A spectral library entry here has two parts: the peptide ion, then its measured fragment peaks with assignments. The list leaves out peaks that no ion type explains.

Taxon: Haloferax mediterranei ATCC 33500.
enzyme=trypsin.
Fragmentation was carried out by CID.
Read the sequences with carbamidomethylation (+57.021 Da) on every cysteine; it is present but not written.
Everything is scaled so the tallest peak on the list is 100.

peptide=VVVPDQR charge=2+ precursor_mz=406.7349
70.064;15.2 P immonium|72.081;50.3 V immonium|84.044;8.4 Q-NH3 immonium|157.106;2.4 y1-H2O|171.147;52.1 a2|175.117;2.4 y1|199.144;100.0 b2|244.091;5.4 internal DQ|258.132;9.3 y4++|298.211;4.4 b3|
303.173;14.9 y2|307.662;14.5 y5++|418.198;3.3 y3|515.257;44.0 y4|614.320;22.2 y5|713.393;4.8 y6
ID confidence: 0.99

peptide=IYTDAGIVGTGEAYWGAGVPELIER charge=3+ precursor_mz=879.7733
70.064;16.4 P immonium|72.080;50.7 V immonium|86.096;100.0 L/I immonium|102.053;9.0 E immonium|136.075;51.3 Y immonium|159.091;81.3 W immonium|175.118;9.7 y1|199.178;12.3 internal LI-CO|227.174;15.4 internal LI|228.133;11.6 internal AGV|
244.106;15.5 internal WG|249.158;11.0 a2|304.160;11.1 y2|378.715;28.9 y6++|530.329;6.5 y4|734.365;23.9 b7|756.419;95.5 y6|815.427;11.2 b8-H2O|833.436;9.7 b8|855.497;7.4 y7|
893.938;9.4 y17-H2O++|912.517;22.8 y8|983.555;15.1 y9|1040.570;36.9 y10|1226.630;10.2 y11|1248.605;6.8 b13|1411.663;10.3 b14
ID confidence: 0.90

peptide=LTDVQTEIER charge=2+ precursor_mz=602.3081
72.080;36.7 V immonium|86.095;100.0 L/I immonium|175.117;16.6 y1|187.142;54.3 a2|197.126;11.9 b2-H2O|215.140;52.7 b2|304.160;13.0 y2|312.155;20.0 b3-H2O|330.166;48.2 b3|429.231;32.2 b4|
546.279;15.0 y4|593.306;31.7 precursor-H2O++|647.337;24.0 y5|757.380;19.0 y6-H2O|758.367;8.4 y6-NH3|775.393;45.5 y6|874.469;33.6 y7|971.464;7.1 y8-H2O|989.485;59.9 y8|1090.534;11.5 y9
ID confidence: 0.90

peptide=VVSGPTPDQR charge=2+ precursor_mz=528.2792
72.080;37.0 V immonium|171.149;89.0 a2|199.143;77.1 b2|244.127;26.9 internal VSG|286.174;5.8 b3|303.174;6.2 y2|325.183;15.9 b4-H2O|343.156;16.0 internal SGPT|343.196;16.6 b4|357.176;22.7 y6++|
376.683;11.8 y7-H2O++|385.695;3.5 y7++|420.204;4.3 y8-H2O++|429.210;46.6 y8++|515.249;16.6 y4|519.269;27.5 precursor-H2O++|616.299;4.4 y5|695.342;7.1 y6-H2O|713.355;28.7 y6|770.378;16.4 y7|
857.404;100.0 y8|956.474;4.4 y9
ID confidence: 0.99